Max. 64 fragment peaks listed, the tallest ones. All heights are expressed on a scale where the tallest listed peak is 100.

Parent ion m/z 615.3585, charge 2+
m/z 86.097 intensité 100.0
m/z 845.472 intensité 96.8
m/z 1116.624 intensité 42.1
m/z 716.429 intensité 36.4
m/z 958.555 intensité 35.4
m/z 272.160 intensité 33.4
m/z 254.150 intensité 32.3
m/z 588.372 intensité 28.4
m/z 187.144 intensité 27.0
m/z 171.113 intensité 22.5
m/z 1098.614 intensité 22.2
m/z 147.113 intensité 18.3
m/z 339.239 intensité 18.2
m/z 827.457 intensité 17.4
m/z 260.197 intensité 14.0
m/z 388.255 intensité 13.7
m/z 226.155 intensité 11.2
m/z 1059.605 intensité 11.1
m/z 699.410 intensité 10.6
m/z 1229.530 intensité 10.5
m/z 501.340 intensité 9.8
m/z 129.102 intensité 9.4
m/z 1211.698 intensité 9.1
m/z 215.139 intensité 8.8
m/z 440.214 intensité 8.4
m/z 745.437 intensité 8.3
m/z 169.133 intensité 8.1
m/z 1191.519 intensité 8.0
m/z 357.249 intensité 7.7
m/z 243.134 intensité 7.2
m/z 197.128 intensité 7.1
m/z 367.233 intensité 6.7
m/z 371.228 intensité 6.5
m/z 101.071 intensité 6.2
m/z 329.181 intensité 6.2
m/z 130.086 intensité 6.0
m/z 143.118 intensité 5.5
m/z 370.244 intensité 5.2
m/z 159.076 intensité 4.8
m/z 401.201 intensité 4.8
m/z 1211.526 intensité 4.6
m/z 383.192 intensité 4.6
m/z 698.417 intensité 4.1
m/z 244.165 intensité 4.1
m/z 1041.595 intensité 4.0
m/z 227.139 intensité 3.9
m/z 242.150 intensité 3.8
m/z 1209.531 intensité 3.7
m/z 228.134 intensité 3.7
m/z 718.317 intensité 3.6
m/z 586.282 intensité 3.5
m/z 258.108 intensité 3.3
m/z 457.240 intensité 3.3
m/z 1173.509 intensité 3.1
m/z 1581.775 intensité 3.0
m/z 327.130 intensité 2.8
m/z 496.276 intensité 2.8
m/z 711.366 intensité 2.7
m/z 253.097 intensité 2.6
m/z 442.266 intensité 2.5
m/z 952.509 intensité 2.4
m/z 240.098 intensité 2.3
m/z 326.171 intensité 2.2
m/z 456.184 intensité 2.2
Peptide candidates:
1. IGTIEQSLQIK 99%
Molecular formula: C54H96N14O18
Precursor error: -0.2 ppm
Matched intensity: 84%
Bond coverage: 10 of 10
Protein match: Uncharacterized protein (NVIE_003100, A0A060HCP5)
Protein's organism: Nitrososphaera viennensis
Precursor neutral mass: 1228.702 Da
Residues whose order the peaks leave open: none
Ion assignments: 86.097 is immonium L/I | 845.472 is y7 | 1116.624 is y10 | 716.429 is y6 | 958.555 is y8 | 272.160 is b3 | 254.150 is b3-18 | 588.372 is y5 | 187.144 is internal-TI-28 | 171.113 is b2 | 1098.614 is y10-18 | 147.113 is y1 | 827.457 is y7-18 | 260.197 is y2 | 388.255 is y3 | 1059.605 is y9 | 699.410 is y6-17 | 501.340 is y4 | 129.102 is y1-18 | 215.139 is internal-TI | 243.134 is internal-IE | 197.128 is internal-TI-18 | 367.233 is b4-18 | 371.228 is y3-17 | 101.071 is immonium Q | 329.181 is internal-QSL | 130.086 is y1-17 | 143.118 is a2 | 370.244 is y3-18 | 159.076 is internal-GT | 401.201 is internal-GTIE | 698.417 is y6-18 | 244.165 is a3 | 1041.595 is y9-18 | 242.150 is internal-LQ | 258.108 is internal-EQ | 457.240 is internal-QSLQ | 496.276 is b5-18 | 711.366 is b7-18 | 442.266 is internal-SLQI | 952.509 is b9-18 | 240.098 is internal-EQ-18

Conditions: In terms of species, the sample is from Nitrososphaera viennensis EN76. Sample details: strain: EN76; material: membrane fraction; medium: freshwater medium with ammonium chloride and pyruvate; setting: continuous bioreactor culture; extract: n-dodecyl-beta-D-maltoside solubilised membrane proteins, gel bands. Protein digestion was performed with trypsin. Tandem mass spectra were obtained on Q Exactive HF. Fragment peaks have been charge-reduced to 1+ wherever their charge could be determined.